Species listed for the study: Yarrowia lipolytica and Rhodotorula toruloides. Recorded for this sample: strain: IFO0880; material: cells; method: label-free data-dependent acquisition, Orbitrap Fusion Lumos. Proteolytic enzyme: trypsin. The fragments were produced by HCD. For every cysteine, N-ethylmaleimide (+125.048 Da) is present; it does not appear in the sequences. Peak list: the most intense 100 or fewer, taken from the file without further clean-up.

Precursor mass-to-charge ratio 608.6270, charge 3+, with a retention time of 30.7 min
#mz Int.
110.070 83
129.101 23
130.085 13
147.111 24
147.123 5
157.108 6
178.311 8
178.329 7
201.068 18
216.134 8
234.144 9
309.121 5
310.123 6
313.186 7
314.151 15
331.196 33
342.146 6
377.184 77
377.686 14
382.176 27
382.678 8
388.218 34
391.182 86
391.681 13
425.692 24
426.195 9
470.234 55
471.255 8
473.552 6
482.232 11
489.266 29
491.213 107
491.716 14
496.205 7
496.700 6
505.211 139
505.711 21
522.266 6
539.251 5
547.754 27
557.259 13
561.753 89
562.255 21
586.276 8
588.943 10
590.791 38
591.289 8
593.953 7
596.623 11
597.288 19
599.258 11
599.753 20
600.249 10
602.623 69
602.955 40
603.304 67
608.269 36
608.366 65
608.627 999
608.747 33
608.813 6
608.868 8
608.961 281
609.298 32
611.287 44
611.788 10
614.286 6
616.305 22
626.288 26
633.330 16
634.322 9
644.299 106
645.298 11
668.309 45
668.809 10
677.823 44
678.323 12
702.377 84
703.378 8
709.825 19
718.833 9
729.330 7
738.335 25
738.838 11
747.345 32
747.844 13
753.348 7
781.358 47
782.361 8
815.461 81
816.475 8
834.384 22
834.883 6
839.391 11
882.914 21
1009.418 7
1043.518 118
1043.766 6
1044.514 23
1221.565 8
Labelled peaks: Imm-H at 110.07 | y1-H2O at 129.10 | y1-NH3 at 130.09 | y1 at 147.11 | y2-H2O at 216.13 | y2 at 234.14 | y3-H2O at 313.19 | internal CL-CO at 314.15 | y3 at 331.20 | internal CL at 342.15 | b7-H2O++ at 382.18 | b7-H2O++ isotope at 382.68 | y4 at 388.22 | b7++ at 391.18 | b7++ isotope at 391.68 | b4 at 470.23 | y5-H2O at 471.26 | y5 at 489.27 | b8-H2O++ at 496.21 | b8-NH3++ at 496.70 | b8++ at 505.21 | b8++ isotope at 505.71 | y9++ at 522.27 | b5-H2O at 539.25 | b9++ at 561.75 | b9++ isotope at 562.26 | y6-NH3 at 586.28 | y10++ at 590.79 | y10++ isotope at 591.29 | prec-H2O+++ at 602.62 | prec-H2O+++ isotope at 602.96 | y6 at 603.30 | prec+++ at 608.63 | b10++ at 611.29 | b10++ isotope at 611.79 | a6 at 616.31 | b6-H2O at 626.29 | b6 at 644.30 | b6 isotope at 645.30 | b11++ at 668.31 | b11++ isotope at 668.81 | y12++ at 677.82 | y12++ isotope at 678.32 | y7 at 702.38 | y7 isotope at 703.38 | b12-H2O++ at 709.83 | b12++ at 718.83 | b13-H2O++ at 738.34 | b13-H2O++ isotope at 738.84 | b13++ at 747.35 | b13++ isotope at 747.84 | b7 at 781.36 | b7 isotope at 782.36 | y8 at 815.46 | y15++ at 834.38 | y15++ isotope at 834.88 | b15++ at 839.39 | b8 at 1009.42 | y9 at 1043.52 | y9 isotope at 1044.51 | b10 at 1221.57
Shortlist:
#1 RPTDSSHCLVNTGPSK - 99%
Molecular formula: C75H122N24O27S | Monoisotopic mass: 1822.8632 Da | Share of listed intensity explained: 74% | Backbone bonds with an ion: 12 of 15 | Precursor neutral mass: 1822.859 Da